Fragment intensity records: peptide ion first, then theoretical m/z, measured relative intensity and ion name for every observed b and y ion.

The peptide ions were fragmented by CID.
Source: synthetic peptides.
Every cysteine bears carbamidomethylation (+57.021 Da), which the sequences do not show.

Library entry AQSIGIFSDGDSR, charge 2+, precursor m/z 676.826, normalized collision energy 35
1178.5323/1.3 [b_12]
1153.5483/50.5 [y_11]
1091.5004/11.8 [b_11]
1066.5164/19.7 [y_10]
976.4734/1.0 [b_10]
953.4323/82.5 [y_9]
919.4520/5.8 [b_9]
896.4108/18.1 [y_8]
804.4250/3.7 [b_8]
783.3268/100.0 [y_7]
717.3930/7.3 [b_7]
641.3071/2.8 [y_12 2+]
636.2584/37.9 [y_6]
577.2778/13.3 [y_11 2+]
570.3246/16.6 [b_6]
549.2263/12.3 [y_5]
533.7618/0.6 [y_10 2+]
477.2198/0.6 [y_9 2+]
457.2405/2.6 [b_5]
434.1994/8.4 [y_4]
400.2191/4.0 [b_4]
392.1670/0.2 [y_7 2+]
377.1779/1.6 [y_3]
318.6328/0.2 [y_6 2+]
287.1350/6.5 [b_3]
262.1510/11.7 [y_2]
200.1030/4.5 [b_2]

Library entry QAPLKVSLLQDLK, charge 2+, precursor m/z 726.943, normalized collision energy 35
1324.8198/4.3 [y_12]
1306.7729/6.5 [b_12]
1253.7827/21.6 [y_11]
1193.6888/12.7 [b_11]
1078.6619/8.9 [b_10]
1043.6459/7.1 [y_9]
950.6033/6.2 [b_9]
915.5510/25.0 [y_8]
837.5193/5.8 [b_8]
816.4825/34.3 [y_7]
653.8901/12.7 [b_12 2+]
637.4032/5.3 [b_6]
627.3950/100.0 [y_11 2+]
616.3665/8.5 [y_5]
597.3481/4.4 [b_11 2+]
578.8687/2.2 [y_10 2+]
538.3348/1.4 [b_5]
522.3266/4.6 [y_9 2+]
503.2824/8.2 [y_4]
458.2791/2.6 [y_8 2+]
419.2633/0.2 [b_8 2+]
410.2398/0.9 [b_4]
408.7449/0.8 [y_7 2+]
375.2238/5.7 [y_3]
365.2289/1.8 [y_6 2+]
319.2052/0.6 [b_6 2+]
297.1557/2.4 [b_3]
260.1969/13.2 [y_2]

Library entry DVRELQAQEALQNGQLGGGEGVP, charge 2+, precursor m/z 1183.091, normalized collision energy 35
1140.5643/5.8 [b_10]
1125.5773/100.0 [y_22 2+]
1125.5591/100.0 [b_22 2+]
1112.5331/5.8 [y_12]
1076.0431/6.4 [y_21 2+]
1076.0249/6.4 [b_21 2+]
1069.5272/8.0 [b_9]
1047.5142/4.3 [b_20 2+]
984.4745/2.7 [y_11]
982.9929/0.9 [b_19 2+]
954.4821/1.8 [b_18 2+]
940.4847/5.8 [b_8]
925.9714/0.3 [b_17 2+]
897.4607/1.3 [b_16 2+]
870.4316/2.2 [y_10]
840.9186/0.4 [b_15 2+]
813.4101/1.4 [y_9]
812.4261/2.9 [b_7]
748.3786/0.1 [b_13 2+]
741.3890/3.3 [b_6]
685.3515/0.8 [y_8]
627.3279/0.2 [b_11 2+]
613.3304/1.3 [b_5]
572.2675/0.7 [y_7]
515.2460/0.2 [y_6]
500.2463/0.5 [b_4]
458.2245/0.4 [y_5]
401.2031/0.1 [y_4]
371.2037/0.3 [b_3]

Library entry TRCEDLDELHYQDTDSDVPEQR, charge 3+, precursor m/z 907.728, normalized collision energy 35
1675.7017/0.9 [b_13]
1589.6826/2.1 [y_13]
1452.6238/27.6 [y_12]
1432.6162/9.4 [b_11]
1289.5604/15.4 [y_11]
1274.0325/7.2 [b_21 2+]
1269.5529/22.2 [b_10]
1232.5139/1.5 [y_20 2+]
1210.0032/23.0 [b_20 2+]
1161.5018/30.2 [y_10]
1145.4818/4.3 [b_19 2+]
1132.4939/54.0 [b_9]
1096.9554/53.1 [b_18 2+]
1087.9773/12.8 [y_18 2+]
1047.4213/100.0 [b_17 2+]
1046.4749/26.6 [y_9]
1030.4637/14.3 [y_17 2+]
1019.4099/37.6 [b_8]
989.9078/4.7 [b_16 2+]
973.9218/4.8 [y_16 2+]
946.3918/36.9 [b_15 2+]
945.4272/9.9 [y_8]
916.4083/0.5 [y_15 2+]
890.3672/52.0 [b_7]
888.8783/7.3 [b_14 2+]
851.8870/20.5 [y_14 2+]
838.3545/38.9 [b_13 2+]
830.4003/31.9 [y_7]
795.3450/22.9 [y_13 2+]
780.8410/26.9 [b_12 2+]
775.3403/5.1 [b_6]
743.3682/11.0 [y_6]
726.8155/4.3 [y_12 2+]
716.8117/20.4 [b_11 2+]
662.2562/22.8 [b_5]
645.2839/3.5 [y_11 2+]
635.2800/33.8 [b_10 2+]
628.3413/74.9 [y_5]
581.2546/1.4 [y_10 2+]
547.2293/3.9 [b_4]
529.2729/47.8 [y_4]
510.2086/0.7 [b_8 2+]
473.2173/3.0 [y_8 2+]
445.6873/1.8 [b_7 2+]
432.2201/2.2 [y_3]
418.1867/4.7 [b_3]
415.7038/1.2 [y_7 2+]
388.1738/0.4 [b_6 2+]
372.1878/1.3 [y_6 2+]
331.6318/0.2 [b_5 2+]
314.6743/0.8 [y_5 2+]
303.1775/9.7 [y_2]
274.1183/0.5 [b_4 2+]

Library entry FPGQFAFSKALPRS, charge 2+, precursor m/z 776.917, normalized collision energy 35
1405.7587/0.8 [y_13]
1308.7059/17.6 [y_12]
1291.6833/2.6 [b_12]
1251.6844/7.3 [y_11]
1194.6306/40.3 [b_11]
1123.6259/40.1 [y_10]
1081.5465/11.4 [b_10]
1010.5094/14.2 [b_9]
976.5574/48.7 [y_9]
905.5203/40.6 [y_8]
882.4145/1.8 [b_8]
795.3824/5.2 [b_7]
758.4519/40.9 [y_7]
724.3959/58.1 [b_13 2+]
703.3830/100.0 [y_13 2+]
671.4199/19.0 [y_6]
654.8566/41.4 [y_12 2+]
648.3140/11.9 [b_6]
646.3453/9.0 [b_12 2+]
626.3458/12.9 [y_11 2+]
577.2769/7.0 [b_5]
562.3166/6.6 [y_10 2+]
543.3250/35.9 [y_5]
541.2769/1.6 [b_10 2+]
472.2878/24.5 [y_4]
430.2085/14.2 [b_4]
359.2037/36.7 [y_3]
302.1499/1.4 [b_3]
262.1510/5.3 [y_2]
245.1284/3.7 [b_2]

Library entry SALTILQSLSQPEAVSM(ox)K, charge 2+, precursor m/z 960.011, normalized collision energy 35
1772.9099/0.7 [b_17]
1647.8622/0.1 [y_15]
1625.8745/1.0 [b_16]
1546.8146/0.7 [y_14]
1538.8424/20.9 [b_15]
1439.7740/6.6 [b_14]
1433.7305/6.6 [y_13]
1368.7369/2.6 [b_13]
1320.6464/6.8 [y_12]
1239.6943/0.6 [b_12]
1192.5878/13.0 [y_11]
1142.6416/30.1 [b_11]
1105.5558/10.0 [y_10]
1014.5830/9.4 [b_10]
992.4717/32.9 [y_9]
927.5510/13.6 [b_9]
916.4953/1.2 [y_17 2+]
905.4397/18.8 [y_8]
880.9767/0.5 [y_16 2+]
824.4348/1.6 [y_15 2+]
814.4669/5.7 [b_8]
777.3811/100.0 [y_7]
773.9109/0.7 [y_14 2+]
727.4349/4.6 [b_7]
717.3689/0.8 [y_13 2+]
680.3284/1.5 [y_6]
599.3763/2.2 [b_6]
553.2816/0.3 [y_10 2+]
551.2858/6.4 [y_5]
486.2922/2.5 [b_5]
480.2487/8.9 [y_4]
381.1802/21.9 [y_3]
373.2082/0.7 [b_4]
294.1482/0.7 [y_2]
272.1605/0.1 [b_3]

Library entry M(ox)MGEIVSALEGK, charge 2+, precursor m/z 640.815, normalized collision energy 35
1134.5170/6.2 [b_11]
1133.5870/9.4 [y_11]
1077.4955/14.7 [b_10]
1002.5466/100.0 [y_10]
948.4529/13.4 [b_9]
945.5251/23.5 [y_9]
835.3688/7.0 [b_8]
816.4825/76.5 [y_8]
764.3317/7.6 [b_7]
703.3985/99.4 [y_7]
677.2997/25.9 [b_6]
604.3301/84.5 [y_6]
578.2313/37.1 [b_5]
567.2972/3.4 [y_11 2+]
517.2980/16.7 [y_5]
473.2662/0.5 [y_9 2+]
465.1472/38.2 [b_4]
446.2609/15.4 [y_4]
352.2029/0.5 [y_7 2+]
336.1046/8.8 [b_3]
333.1768/11.4 [y_3]
279.0832/25.2 [b_2]
204.1343/6.3 [y_2]

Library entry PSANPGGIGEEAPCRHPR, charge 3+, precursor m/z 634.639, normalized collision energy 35
1532.7386/0.1 [y_14]
1435.6859/0.1 [y_13]
1208.5590/0.1 [y_10]
1080.4956/0.2 [b_12]
1022.4949/0.5 [y_8]
1009.4585/1.5 [b_11]
902.9290/24.6 [y_17 2+]
893.4523/2.6 [y_7]
880.4159/1.0 [b_10]
864.3995/1.4 [b_17 2+]
859.4130/34.8 [y_16 2+]
823.8944/20.8 [y_15 2+]
822.4152/0.9 [y_6]
766.8730/100.0 [y_14 2+]
751.3734/0.4 [b_9]
747.3437/0.8 [b_15 2+]
725.3624/0.5 [y_5]
718.3466/11.1 [y_13 2+]
694.3519/0.9 [b_8]
689.8359/4.4 [y_12 2+]
661.3251/2.6 [y_11 2+]
604.7831/7.6 [y_10 2+]
581.2678/2.0 [b_7]
576.2723/1.2 [y_9 2+]
565.3317/1.3 [y_4]
524.2463/0.7 [b_6]
511.7511/13.4 [y_8 2+]
467.2249/1.2 [b_5]
447.2298/10.3 [y_7 2+]
411.7112/0.4 [y_6 2+]
409.2306/1.5 [y_3]
370.1721/7.1 [b_4]
363.1848/0.2 [y_5 2+]
283.1695/0.5 [y_4 2+]
272.1717/0.9 [y_2]
256.1292/1.5 [b_3]
205.1190/0.1 [y_3 2+]
185.0921/0.9 [b_2]

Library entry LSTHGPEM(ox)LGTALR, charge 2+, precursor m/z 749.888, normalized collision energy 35
1324.6566/6.4 [b_13]
1298.6521/0.6 [y_12]
1211.5725/3.1 [b_12]
1197.6045/4.5 [y_11]
1140.5354/3.5 [b_11]
1060.5455/100.0 [y_10]
1039.4877/3.6 [b_10]
1003.5241/44.8 [y_9]
982.4662/6.7 [b_9]
906.4713/1.6 [y_8]
869.3822/3.1 [b_8]
777.4287/8.1 [y_7]
722.3468/9.3 [b_7]
693.3457/10.2 [y_13 2+]
649.8297/34.9 [y_12 2+]
630.3933/10.4 [y_6]
606.2899/1.2 [b_12 2+]
599.3058/68.8 [y_11 2+]
593.3042/1.4 [b_6]
530.7764/4.5 [y_10 2+]
517.3093/9.0 [y_5]
502.2657/2.5 [y_9 2+]
496.2514/16.8 [b_5]
460.2878/8.4 [y_4]
439.2299/20.0 [b_4]
435.1947/0.8 [b_8 2+]
389.2180/0.9 [y_7 2+]
359.2401/4.5 [y_3]
302.1711/0.5 [b_3]
288.2030/2.2 [y_2]
201.1234/0.1 [b_2]

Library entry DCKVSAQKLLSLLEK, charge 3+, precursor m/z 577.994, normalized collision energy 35
1456.9098/0.1 [y_13]
1456.8192/0.1 [b_13]
1343.7351/0.2 [b_12]
1328.8148/0.2 [y_12]
1230.6511/1.2 [b_11]
1229.7463/0.3 [y_11]
1143.6190/0.7 [b_10]
1142.7144/1.0 [y_10]
1071.6772/0.6 [y_9]
1030.5350/1.5 [b_9]
943.6187/11.7 [y_8]
917.4509/10.9 [b_8]
815.5237/68.8 [y_7]
793.4346/12.7 [b_14 2+]
789.3560/14.1 [b_7]
728.9585/100.0 [y_13 2+]
728.9133/100.0 [b_13 2+]
702.4396/78.4 [y_6]
672.3712/6.8 [b_12 2+]
664.9110/77.9 [y_12 2+]
661.2974/6.3 [b_6]
615.8292/47.0 [b_11 2+]
615.3768/47.0 [y_11 2+]
590.2603/13.1 [b_5]
589.3555/40.4 [y_5]
572.3132/16.3 [b_10 2+]
571.8608/16.3 [y_10 2+]
536.3422/3.3 [y_9 2+]
515.7711/18.2 [b_9 2+]
503.2282/16.6 [b_4]
502.3235/10.1 [y_4]
472.3130/11.5 [y_8 2+]
459.2291/4.7 [b_8 2+]
408.2655/3.6 [y_7 2+]
404.1598/6.3 [b_3]
395.1816/1.2 [b_7 2+]
389.2395/6.3 [y_3]
331.1523/0.9 [b_6 2+]
295.6338/1.2 [b_5 2+]
295.1814/1.2 [y_5 2+]
276.1554/20.3 [y_2]
276.0649/20.3 [b_2]
252.1178/0.5 [b_4 2+]
195.1234/0.6 [y_3 2+]

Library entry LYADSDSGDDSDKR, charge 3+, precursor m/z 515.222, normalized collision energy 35
1241.4441/0.2 [b_12]
1196.4662/0.1 [y_11]
1081.4392/0.1 [y_10]
1039.3851/0.1 [b_10]
994.4072/0.1 [y_9]
924.3582/0.3 [b_9]
879.3802/0.8 [y_8]
809.3312/0.1 [b_8]
792.3483/0.1 [y_7]
752.3098/0.2 [b_7]
735.3268/0.1 [y_6]
715.7869/20.4 [y_13 2+]
685.2731/0.6 [b_13 2+]
665.2777/49.4 [b_6]
634.2553/100.0 [y_12 2+]
620.2998/1.0 [y_5]
598.7368/16.5 [y_11 2+]
550.2507/1.1 [b_5]
541.2233/4.7 [y_10 2+]
497.7072/6.9 [y_9 2+]
463.2187/1.3 [b_4]
440.1938/3.0 [y_8 2+]
418.2408/0.4 [y_3]
396.6778/0.3 [y_7 2+]
368.1670/0.3 [y_6 2+]
348.1918/2.4 [b_3]
303.2139/3.1 [y_2]
277.1547/13.6 [b_2]
253.1401/0.5 [y_4 2+]
209.6241/0.1 [y_3 2+]
175.1190/0.7 [y_1]
152.1106/0.2 [y_2 2+]

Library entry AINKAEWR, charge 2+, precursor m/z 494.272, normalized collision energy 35
813.4254/13.2 [b_7]
803.4158/47.1 [y_6]
689.3729/23.7 [y_5]
627.3461/52.6 [b_6]
561.2780/81.2 [y_4]
498.3035/2.0 [b_5]
490.2408/1.6 [y_3]
458.7536/11.6 [y_7 2+]
427.2664/5.8 [b_4]
407.2163/2.3 [b_7 2+]
402.2116/94.4 [y_6 2+]
361.1983/100.0 [y_2]
345.1901/3.9 [y_5 2+]
314.1767/1.6 [b_6 2+]
299.1714/8.2 [b_3]
281.1426/0.6 [y_4 2+]
249.6554/0.1 [b_5 2+]
214.1368/0.9 [b_4 2+]
185.1284/9.3 [b_2]
175.1190/7.9 [y_1]

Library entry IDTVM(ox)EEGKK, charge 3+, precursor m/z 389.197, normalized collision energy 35
891.3764/0.1 [b_8]
836.4182/0.2 [y_7]
834.3550/0.1 [b_7]
737.3498/1.1 [y_6]
705.3124/0.4 [b_6]
590.3144/1.7 [y_5]
576.2698/0.7 [b_5]
526.7501/100.0 [y_9 2+]
510.2393/0.9 [b_9 2+]
469.2366/59.9 [y_8 2+]
461.2718/2.2 [y_4]
429.2344/1.0 [b_4]
418.7128/5.3 [y_7 2+]
369.1786/4.5 [y_6 2+]
332.2292/1.9 [y_3]
330.1660/1.8 [b_3]
295.6609/0.4 [y_5 2+]
275.2078/0.8 [y_2]
231.1396/0.9 [y_4 2+]
229.1183/14.9 [b_2]
166.6183/0.6 [y_3 2+]
147.1128/1.3 [y_1]
138.1075/0.4 [y_2 2+]